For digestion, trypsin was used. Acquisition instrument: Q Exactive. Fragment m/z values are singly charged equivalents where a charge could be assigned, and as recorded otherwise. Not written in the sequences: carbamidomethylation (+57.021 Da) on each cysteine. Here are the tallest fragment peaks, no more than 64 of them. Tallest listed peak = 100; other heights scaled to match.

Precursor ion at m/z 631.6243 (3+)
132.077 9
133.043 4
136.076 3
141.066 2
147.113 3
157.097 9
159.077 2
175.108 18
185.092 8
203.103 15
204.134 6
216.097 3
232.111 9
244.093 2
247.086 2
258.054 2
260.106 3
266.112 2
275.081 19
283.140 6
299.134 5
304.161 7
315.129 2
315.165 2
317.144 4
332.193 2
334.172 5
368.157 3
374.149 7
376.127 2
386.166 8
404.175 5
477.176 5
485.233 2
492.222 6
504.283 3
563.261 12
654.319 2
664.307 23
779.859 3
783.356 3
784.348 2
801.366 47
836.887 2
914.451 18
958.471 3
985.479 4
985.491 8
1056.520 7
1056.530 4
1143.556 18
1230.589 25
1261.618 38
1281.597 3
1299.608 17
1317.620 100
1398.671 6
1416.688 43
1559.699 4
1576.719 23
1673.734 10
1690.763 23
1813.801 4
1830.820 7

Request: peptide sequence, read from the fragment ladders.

Since the precursor at m/z 631.6243 has charge 3+, its neutral mass is 1891.851 Da.

y series, reading in from the C-terminus, initial value water plus a proton (19.018):
y1 147.113: +128.095 = K
y2 204.134: +57.021 = G
y3 332.193: +128.059 = Q
y4 492.222: +160.029 = C(+57.02)
y5 563.261: +71.039 = A
y6 664.307: +101.046 = T
y7 801.366: +137.059 = H
y8 914.451: +113.085 = L/I
y9 985.491: +71.040 = A
y10 1056.530: +71.039 = A
y11 1143.556: +87.026 = S
y12 1230.589: +87.033 = S
y13 1317.620: +87.031 = S
y14 1416.688: +99.068 = V
y15 1576.719: +160.031 = C(+57.02)
y16 1690.763: +114.044 = N
Interval from the last y ion to the full peptide (MH+): 202.10 = a gap, perhaps A + M, or T + T

b-ion series, N-terminus onward, starting at 1.007 (a proton):
b2 203.103: +202.096 = a gap, perhaps A + M, or T + T
b3 317.144: +114.041 = N
b4 477.176: +160.032 = C(+57.02)

From these steps alone: <202.096>NCVSSSAALHTACQGK. L = Leu or Ile.

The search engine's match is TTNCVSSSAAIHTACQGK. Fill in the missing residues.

The gap of 202.096 is TT, calculated 202.095.
Calculated mass 1891.852 Da; observed 1891.851 Da.

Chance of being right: 0.99
Labelled peaks: 1317.620 y13, 801.366 y7, 1416.688 y14, 1230.589 y12, 1690.763 y16, 664.307 y6, 1576.719 y15, 275.081 int(NC), 175.108 a2, 914.451 y8, 1143.556 y11, 1299.608 y13-H2O, 203.103 b2, 563.261 y5, 1673.734 y16-NH3, 232.111 int(CV-CO), 185.092 b2-H2O, 985.491 y9, 374.149 int(NCV), 1398.671 y14-H2O, 492.222 y4, 204.134 y2, 299.134 b3-H2O, 477.176 b4, 133.043 C(cam) immonium, 317.144 b3, 1559.699 y15-NH3, 1056.530 y10, 216.097 int(TN), 260.106 int(CV), 783.356 y7-H2O, 147.113 y1, 779.859 y15-H2O++, 332.193 y3, 159.077 int(SA), 315.165 y3-NH3, 836.887 y16-H2O++, 376.127 int(TNC), 247.086 int(NC-CO), 141.066 int(SA-H2O)